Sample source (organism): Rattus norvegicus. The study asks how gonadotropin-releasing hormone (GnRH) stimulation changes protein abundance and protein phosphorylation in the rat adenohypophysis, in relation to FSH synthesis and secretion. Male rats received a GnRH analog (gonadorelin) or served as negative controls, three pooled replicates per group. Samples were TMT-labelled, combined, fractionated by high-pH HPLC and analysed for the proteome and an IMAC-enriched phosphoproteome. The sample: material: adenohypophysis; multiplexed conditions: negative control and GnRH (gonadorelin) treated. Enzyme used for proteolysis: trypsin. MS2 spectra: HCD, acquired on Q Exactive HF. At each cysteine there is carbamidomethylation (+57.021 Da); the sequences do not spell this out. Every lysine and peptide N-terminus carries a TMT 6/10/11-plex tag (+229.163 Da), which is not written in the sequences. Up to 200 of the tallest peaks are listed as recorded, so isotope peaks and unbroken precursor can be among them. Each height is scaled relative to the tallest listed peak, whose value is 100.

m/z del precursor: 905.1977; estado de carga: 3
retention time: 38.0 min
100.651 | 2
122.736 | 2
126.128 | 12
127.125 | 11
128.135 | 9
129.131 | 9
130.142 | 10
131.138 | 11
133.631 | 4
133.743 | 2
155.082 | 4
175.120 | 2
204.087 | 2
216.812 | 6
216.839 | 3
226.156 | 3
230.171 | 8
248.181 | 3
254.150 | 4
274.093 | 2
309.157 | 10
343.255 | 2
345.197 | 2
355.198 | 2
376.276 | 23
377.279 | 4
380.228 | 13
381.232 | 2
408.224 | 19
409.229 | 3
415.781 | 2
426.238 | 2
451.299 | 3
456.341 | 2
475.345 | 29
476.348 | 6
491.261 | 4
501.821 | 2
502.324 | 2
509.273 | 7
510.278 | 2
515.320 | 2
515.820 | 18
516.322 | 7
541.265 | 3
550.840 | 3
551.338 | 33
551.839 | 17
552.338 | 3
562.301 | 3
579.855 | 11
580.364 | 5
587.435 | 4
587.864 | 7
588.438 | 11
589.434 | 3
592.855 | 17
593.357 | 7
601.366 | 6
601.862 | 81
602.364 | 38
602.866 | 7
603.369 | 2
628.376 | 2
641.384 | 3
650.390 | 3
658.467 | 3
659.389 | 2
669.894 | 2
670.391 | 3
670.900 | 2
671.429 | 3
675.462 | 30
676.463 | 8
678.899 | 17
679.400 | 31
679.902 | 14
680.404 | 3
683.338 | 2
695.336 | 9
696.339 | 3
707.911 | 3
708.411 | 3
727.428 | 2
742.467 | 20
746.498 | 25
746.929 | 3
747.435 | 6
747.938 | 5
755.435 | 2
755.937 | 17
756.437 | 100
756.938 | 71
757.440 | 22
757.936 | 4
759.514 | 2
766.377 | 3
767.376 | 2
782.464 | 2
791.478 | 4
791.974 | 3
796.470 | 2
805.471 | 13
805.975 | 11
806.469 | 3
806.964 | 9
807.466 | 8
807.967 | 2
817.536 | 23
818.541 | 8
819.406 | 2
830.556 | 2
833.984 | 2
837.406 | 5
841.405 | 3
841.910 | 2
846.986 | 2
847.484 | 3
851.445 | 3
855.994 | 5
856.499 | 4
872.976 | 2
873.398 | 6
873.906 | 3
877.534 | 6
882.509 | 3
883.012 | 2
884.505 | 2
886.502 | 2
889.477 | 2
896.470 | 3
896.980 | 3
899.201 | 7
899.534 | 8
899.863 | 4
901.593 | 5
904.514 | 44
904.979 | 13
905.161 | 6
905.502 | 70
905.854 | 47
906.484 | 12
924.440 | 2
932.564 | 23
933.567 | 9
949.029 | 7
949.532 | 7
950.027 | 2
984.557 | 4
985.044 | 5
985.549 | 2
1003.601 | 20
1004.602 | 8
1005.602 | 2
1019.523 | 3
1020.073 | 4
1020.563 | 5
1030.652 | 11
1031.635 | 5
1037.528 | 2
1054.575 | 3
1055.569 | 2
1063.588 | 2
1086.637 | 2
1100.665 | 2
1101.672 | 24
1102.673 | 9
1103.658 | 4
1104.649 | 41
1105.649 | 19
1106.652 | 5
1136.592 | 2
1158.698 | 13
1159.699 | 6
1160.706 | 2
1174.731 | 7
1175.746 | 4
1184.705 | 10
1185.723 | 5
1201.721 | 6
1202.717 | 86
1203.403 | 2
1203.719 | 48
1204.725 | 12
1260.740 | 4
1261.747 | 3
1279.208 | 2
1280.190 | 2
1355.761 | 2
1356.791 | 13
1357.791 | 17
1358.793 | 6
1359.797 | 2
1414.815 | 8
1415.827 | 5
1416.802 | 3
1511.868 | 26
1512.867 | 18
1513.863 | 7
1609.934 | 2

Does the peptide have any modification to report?
No, nothing to report.

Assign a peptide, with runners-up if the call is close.
KATAAEATPGPGVTADAASIVK
Assignment confidence: secure

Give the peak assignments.
  376.276 y1
  475.345 y2
  675.462 y4
  746.498 y5
  817.536 y6
  932.564 y7
  1003.601 y8
  1104.649 y9
  1260.740 y11
  1357.791 y12
  679.400 y12^2
  1414.815 y13
  707.911 y13^2
  1511.868 y14
  756.437 y14^2
  806.964 y15^2
  587.435 b1
  658.467 b2
  759.514 b3
  830.556 b4
  415.781 b4^2
  901.593 b5
  451.299 b5^2
  515.820 b6^2
  1101.672 b7
  551.338 b7^2
  1202.717 b8
  601.862 b8^2
  650.390 b9^2
  1356.791 b10
  678.899 b10^2
  727.428 b11^2
  755.937 b12^2
  1609.934 b13
  805.471 b13^2
  855.994 b14^2
  949.029 b16^2
  1020.073 b18^2
  1063.588 b19^2
  1086.637 y9-H2O
  1184.705 b8-H2O
  592.855 b8-H2O^2
  641.384 b9-H2O^2
  669.894 b10-H2O^2
  670.391 b10-NH3^2
  746.929 b12-H2O^2
  796.470 b13-H2O^2
  846.986 b14-H2O^2
  847.484 b14-NH3^2
  882.509 b15-H2O^2
  1054.575 b19-H2O^2
  899.201 prec-H2O^3
  155.082 internal PG
  254.150 internal PGV
  309.157 internal PGPG
  355.198 internal PGVT
  408.224 internal PGPGV
  426.238 internal PGVTA
  509.273 internal PGPGVT
  541.265 internal PGVTAD
  230.171 intact tag
  126.128 reporter
  127.125 reporter
  128.135 reporter
  129.131 reporter
  130.142 reporter
  131.138 reporter
  377.279 y1 13C
  409.229 internal PGPGV 13C
  476.348 y2 13C
  510.278 internal PGPGVT 13C
  516.322 b6^2 13C
  551.839 b7^2 13C
  552.338 b7^2 13C2
  593.357 b8-H2O^2 13C
  602.364 b8^2 13C
  602.866 b8^2 13C2
  603.369 b8^2 13C3
  676.463 y4 13C
  679.902 y12^2 13C
  680.404 y12^2 13C2
  708.411 y13^2 13C
  756.938 y14^2 13C
  757.440 y14^2 13C2
  757.936 y14^2 13C3
  805.975 b13^2 13C
  807.466 y15^2 13C
  807.967 y15^2 13C2
  818.541 y6 13C
  856.499 b14^2 13C
  883.012 b15-H2O^2 13C
  899.534 prec-H2O^3 13C
  899.863 prec-H2O^3 13C2
  933.567 y7 13C
  949.532 b16^2 13C
  950.027 b16^2 13C2
  1004.602 y8 13C
  1005.602 y8 13C2
  1102.673 b7 13C
  1105.649 y9 13C
  1106.652 y9 13C2
  1203.719 b8 13C
  1204.725 b8 13C2
  1261.747 y11 13C
  1358.793 y12 13C
  1359.797 y12 13C2
  1415.827 y13 13C
  1512.867 y14 13C
  1513.863 y14 13C2